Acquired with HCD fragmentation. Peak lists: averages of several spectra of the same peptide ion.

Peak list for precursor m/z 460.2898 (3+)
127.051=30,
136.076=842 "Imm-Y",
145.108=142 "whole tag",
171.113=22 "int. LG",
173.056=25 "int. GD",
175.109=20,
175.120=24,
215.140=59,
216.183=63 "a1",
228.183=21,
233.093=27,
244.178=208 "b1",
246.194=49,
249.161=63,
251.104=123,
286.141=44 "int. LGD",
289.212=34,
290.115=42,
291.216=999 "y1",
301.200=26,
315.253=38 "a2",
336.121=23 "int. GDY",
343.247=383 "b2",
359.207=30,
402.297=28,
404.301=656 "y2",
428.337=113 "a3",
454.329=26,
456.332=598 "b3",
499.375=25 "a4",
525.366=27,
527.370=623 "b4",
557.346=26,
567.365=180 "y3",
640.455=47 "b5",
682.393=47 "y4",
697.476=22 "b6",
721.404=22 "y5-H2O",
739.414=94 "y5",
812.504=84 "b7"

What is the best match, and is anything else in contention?
1. [iTRAQ4plex]-VVLALGDYLK[iTRAQ4plex] (confidence 99%)

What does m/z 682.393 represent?
m/z 682.393 is y4: the last 4 residues (DYLK), charge 1+.

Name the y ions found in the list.
y1, y2, y3, y4 and y5.